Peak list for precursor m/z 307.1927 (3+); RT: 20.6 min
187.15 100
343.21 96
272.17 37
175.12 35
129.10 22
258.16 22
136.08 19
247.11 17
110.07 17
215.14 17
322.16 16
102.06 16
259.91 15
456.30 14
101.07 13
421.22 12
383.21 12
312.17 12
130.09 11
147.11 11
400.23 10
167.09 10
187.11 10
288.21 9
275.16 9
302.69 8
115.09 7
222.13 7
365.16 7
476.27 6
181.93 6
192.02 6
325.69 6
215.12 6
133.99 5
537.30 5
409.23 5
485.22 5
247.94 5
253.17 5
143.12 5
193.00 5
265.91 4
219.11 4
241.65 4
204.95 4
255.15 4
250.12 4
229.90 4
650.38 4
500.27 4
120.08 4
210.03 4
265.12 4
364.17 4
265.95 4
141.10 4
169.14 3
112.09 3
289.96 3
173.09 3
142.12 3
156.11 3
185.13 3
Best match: LRPAH(+57.02)IR [low]
Ions assigned: 110.07 [immonium H] | 112.09 [immonium R-NH3] | 175.12 [y(1)] | 241.65 [y(3)^2] | 253.17 [b(2)-NH3] | 288.21 [y(2)] | 325.69 [y(5)^2] | 650.38 [y(5)]

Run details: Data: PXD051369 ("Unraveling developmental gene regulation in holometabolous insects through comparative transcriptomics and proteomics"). Sample species: Bombyx mori. Sample conditions: material: whole animal; time: egg, freshly laid (white); stage: egg. Cleaved with trypsin. Spectra from Orbitrap Exploris 480, fragmentation method HCD.